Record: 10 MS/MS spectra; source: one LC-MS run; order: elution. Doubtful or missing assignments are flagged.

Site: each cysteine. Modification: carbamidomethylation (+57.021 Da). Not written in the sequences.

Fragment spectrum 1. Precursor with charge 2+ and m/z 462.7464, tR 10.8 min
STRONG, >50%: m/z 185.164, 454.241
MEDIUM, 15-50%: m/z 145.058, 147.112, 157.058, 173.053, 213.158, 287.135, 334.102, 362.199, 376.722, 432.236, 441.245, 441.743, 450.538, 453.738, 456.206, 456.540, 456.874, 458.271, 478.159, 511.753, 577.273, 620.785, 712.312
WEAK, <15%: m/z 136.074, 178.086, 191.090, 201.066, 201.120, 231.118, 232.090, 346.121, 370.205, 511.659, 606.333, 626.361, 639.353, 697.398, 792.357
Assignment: no confident match

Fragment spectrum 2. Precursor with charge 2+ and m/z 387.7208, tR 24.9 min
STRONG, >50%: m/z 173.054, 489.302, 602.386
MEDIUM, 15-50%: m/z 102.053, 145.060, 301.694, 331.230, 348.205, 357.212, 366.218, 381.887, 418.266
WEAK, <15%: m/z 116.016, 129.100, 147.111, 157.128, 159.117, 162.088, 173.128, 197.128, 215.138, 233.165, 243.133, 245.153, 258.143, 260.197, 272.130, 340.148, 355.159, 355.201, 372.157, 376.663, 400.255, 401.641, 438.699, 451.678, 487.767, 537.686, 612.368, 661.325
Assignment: [Carbamyl]-ELASALK
Posterior probability: 90%
Modifications: carbamylation on the N-terminus
Mass error: -1.6 ppm
Residues the ladder does not order: none
Assignments:
102.053 immonium E
129.100 y1-H2O
145.060 a1
147.111 y1
173.054 b1
245.153 y5²⁺
258.143 a2
260.197 y2
301.694 y6²⁺
331.230 y3
400.255 y4-H2O
418.266 y4
489.302 y5
602.386 y6

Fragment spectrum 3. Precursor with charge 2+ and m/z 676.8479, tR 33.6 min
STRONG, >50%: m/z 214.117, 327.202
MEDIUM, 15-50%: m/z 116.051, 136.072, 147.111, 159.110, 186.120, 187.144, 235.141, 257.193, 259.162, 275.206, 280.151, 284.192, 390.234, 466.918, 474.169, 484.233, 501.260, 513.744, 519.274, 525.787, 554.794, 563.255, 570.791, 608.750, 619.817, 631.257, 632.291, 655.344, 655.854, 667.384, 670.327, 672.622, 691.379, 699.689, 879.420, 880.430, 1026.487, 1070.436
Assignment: [Carbamyl]-AVLFCLSEDKK
Posterior probability: 85%
Modifications: carbamylation on the N-terminus
Mass error: +0.5 ppm
Residues the ladder does not order: C5-S7
Assignments:
147.111 y1
186.120 a2
214.117 b2
257.193 y2-H2O
275.206 y2
327.202 b3
390.234 y3
501.260 y4-H2O
513.744 y8²⁺
519.274 y4
619.817 y10²⁺
879.420 y7
1026.487 y8

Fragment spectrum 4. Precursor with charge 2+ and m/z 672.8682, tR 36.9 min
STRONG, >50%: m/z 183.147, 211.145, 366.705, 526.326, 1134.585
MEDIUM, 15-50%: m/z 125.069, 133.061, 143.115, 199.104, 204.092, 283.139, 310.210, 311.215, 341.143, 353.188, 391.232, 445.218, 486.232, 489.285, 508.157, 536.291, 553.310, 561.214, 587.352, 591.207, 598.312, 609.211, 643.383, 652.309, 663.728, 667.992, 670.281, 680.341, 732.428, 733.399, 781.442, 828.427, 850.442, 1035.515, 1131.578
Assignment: PIVWGLAFQGEK
Posterior probability: 50%
Assignments:
183.147 a2
211.145 b2
310.210 b3
553.310 b5
1035.515 y9
1134.585 y10

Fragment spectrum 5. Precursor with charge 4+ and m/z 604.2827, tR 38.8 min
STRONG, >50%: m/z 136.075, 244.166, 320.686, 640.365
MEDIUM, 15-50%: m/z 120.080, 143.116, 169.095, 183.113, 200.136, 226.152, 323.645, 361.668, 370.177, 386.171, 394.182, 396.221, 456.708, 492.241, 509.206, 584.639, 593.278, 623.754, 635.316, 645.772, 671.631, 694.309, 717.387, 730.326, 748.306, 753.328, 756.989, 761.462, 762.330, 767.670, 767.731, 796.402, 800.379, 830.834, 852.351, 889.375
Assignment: no reliable match

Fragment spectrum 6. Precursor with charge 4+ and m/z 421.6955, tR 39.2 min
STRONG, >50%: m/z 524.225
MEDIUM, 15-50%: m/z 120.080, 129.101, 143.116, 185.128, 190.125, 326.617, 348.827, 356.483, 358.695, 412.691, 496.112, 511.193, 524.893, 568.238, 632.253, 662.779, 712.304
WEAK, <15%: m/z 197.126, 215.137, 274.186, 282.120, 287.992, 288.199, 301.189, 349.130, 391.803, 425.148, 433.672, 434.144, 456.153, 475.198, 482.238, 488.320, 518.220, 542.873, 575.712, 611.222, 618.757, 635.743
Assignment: IFVEESIYDEFVR plus a calcium ion in place of two protons (+37.947 Da), site not determined
Posterior probability: 30%
Assignments:
120.080 immonium F
274.186 y2
433.672 y6²⁺
662.779 y10²⁺
712.304 y11²⁺

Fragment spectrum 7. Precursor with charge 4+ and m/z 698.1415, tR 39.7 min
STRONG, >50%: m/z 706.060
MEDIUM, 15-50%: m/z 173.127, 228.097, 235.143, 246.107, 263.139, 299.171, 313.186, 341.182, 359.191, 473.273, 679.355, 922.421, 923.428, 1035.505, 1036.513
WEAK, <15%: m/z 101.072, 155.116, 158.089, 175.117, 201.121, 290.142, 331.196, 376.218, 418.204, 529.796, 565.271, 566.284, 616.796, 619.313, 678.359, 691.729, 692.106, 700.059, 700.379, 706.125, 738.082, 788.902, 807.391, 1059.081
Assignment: no reliable match

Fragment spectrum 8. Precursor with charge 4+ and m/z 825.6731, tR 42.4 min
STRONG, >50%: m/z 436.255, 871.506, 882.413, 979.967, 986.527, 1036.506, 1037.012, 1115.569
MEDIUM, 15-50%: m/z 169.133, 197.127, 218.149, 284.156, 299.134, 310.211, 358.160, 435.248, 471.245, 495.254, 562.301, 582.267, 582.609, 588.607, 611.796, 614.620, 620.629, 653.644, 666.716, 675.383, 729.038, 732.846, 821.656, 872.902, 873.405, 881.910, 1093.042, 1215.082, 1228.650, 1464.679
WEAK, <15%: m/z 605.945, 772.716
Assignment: SALGSHREEPWVDPNSPVLLEDPVLCALAK
Posterior probability: 90%
Modifications: only the fixed ones
Mass error: -0.7 ppm
Residues the ladder does not order: S1-D13, P14-S16, P23-V24, C26-L28, A29-K30
Assignments:
169.133 internal-PV-CO
197.127 internal-PV
218.149 y2
299.134 internal-PNS
310.211 internal-PVL
358.160 internal-LED
436.255 y8²⁺
471.245 internal-LLED
495.254 internal-PNSPV
562.301 y5
620.629 b17³⁺
653.644 b18³⁺
675.383 y6
729.038 b20³⁺
732.846 b13²⁺
871.506 y8
872.902 b16-H2O²⁺
873.405 b16-NH3²⁺
881.910 b16²⁺
882.413 b16²⁺ M+1
979.967 b18²⁺
986.527 y9
1036.506 b19²⁺
1037.012 b19²⁺ M+1
1093.042 b20²⁺
1115.569 y10
1215.082 b22²⁺
1228.650 y11
1464.679 b13

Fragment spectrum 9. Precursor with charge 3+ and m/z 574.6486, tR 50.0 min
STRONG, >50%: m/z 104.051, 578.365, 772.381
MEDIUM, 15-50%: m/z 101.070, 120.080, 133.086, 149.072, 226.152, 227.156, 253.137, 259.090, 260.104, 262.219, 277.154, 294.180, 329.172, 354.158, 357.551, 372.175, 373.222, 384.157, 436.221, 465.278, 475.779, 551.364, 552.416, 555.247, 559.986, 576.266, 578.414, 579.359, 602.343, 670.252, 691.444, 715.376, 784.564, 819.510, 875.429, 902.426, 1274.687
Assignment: EEIFGPVMQILK[Carbamyl]FK
Posterior probability: 85%
Modifications: carbamylation on K12
Mass error: +1.0 ppm
Residues the ladder does not order: P6-V7, F13-K14
Assignments:
101.070 immonium Q
104.051 immonium M
120.080 immonium F
259.090 b2
260.104 internal-MQ
277.154 y2-NH3
294.180 y2
354.158 b3-H2O
372.175 b3
465.278 y3
475.779 y7²⁺
576.266 b5
578.365 y4
602.343 y10²⁺
691.444 y5
772.381 b7
819.510 y6

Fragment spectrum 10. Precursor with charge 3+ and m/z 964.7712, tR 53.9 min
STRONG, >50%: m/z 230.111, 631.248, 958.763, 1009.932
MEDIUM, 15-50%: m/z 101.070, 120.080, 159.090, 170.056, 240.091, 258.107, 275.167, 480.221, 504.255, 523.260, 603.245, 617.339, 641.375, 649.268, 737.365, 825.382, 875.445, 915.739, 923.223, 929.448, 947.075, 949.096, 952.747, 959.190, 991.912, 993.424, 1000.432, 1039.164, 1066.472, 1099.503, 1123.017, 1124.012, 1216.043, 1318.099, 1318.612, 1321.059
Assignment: unknown

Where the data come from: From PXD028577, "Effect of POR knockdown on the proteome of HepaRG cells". The biological material was derived from Homo sapiens. Conditions of this sample: strain: HepaRG; material: differentiated HepaRG cells; genotype: vector control. Protein cleavage by trypsin. The peptides were measured on 6550 iFunnel Q-TOF LC/MS.